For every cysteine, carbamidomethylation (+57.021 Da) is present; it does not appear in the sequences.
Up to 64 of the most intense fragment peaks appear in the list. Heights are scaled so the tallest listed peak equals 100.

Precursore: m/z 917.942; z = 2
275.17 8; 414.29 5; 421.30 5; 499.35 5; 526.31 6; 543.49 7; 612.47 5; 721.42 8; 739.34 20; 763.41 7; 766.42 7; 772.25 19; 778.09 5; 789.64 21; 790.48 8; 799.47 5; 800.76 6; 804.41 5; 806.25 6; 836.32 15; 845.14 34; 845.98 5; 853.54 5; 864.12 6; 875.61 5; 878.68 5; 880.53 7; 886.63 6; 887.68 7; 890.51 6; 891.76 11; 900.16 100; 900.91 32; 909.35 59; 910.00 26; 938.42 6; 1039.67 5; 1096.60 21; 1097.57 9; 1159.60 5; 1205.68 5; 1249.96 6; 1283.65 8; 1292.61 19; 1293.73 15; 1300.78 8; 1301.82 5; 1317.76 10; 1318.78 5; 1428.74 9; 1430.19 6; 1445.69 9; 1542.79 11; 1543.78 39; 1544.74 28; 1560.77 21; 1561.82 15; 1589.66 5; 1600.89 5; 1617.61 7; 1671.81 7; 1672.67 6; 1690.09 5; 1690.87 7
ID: QEREPVGTCFLQDGAK
Confidence: very strong, 99%
Other possibilities: -
Monoisotopic mass: 1833.8679 Da | Matched intensity: 50% | Observed mass: 1833.869 Da | Residues whose order the peaks leave open: Q1-E2, P5-V6, G7-T8, C9-L11, A15-K16
Fragment assignments: 275.17 y3; 414.29 b3; 526.31 b4-NH3; 612.47 a5; 721.42 b6-H2O; 739.34 b6; 789.64 y14++; 845.14 b15++ or y15-H2O++; 880.53 b8-NH3; 909.35 precursor-H2O++; 938.42 y8; 1096.60 y10; 1097.57 y10 M+1; 1292.61 y12; 1293.73 y12 M+1; 1317.76 b11; 1318.78 b11 M+1; 1428.74 b12-NH3; 1445.69 b12; 1542.79 b13-H2O; 1543.78 b13-NH3; 1544.74 b13-NH3 M+1; 1560.77 b13 or y14-NH3; 1589.66 a14; 1617.61 b14; 1671.81 b15-NH3; 1672.67 b15-NH3 M+1

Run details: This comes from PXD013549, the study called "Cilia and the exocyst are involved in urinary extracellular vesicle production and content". Species of origin: Canis lupus familiaris. Sample conditions: strain: MDCK; material: extracellular vesicles from conditioned medium; medium: MEM with 5% exosome-depleted FBS; extract: ultracentrifugation pellet, tryptic digest. For digestion, trypsin was used. Recorded on LTQ Orbitrap Elite. Fragments were measured at unit resolution, so match them within 0.5 m/z.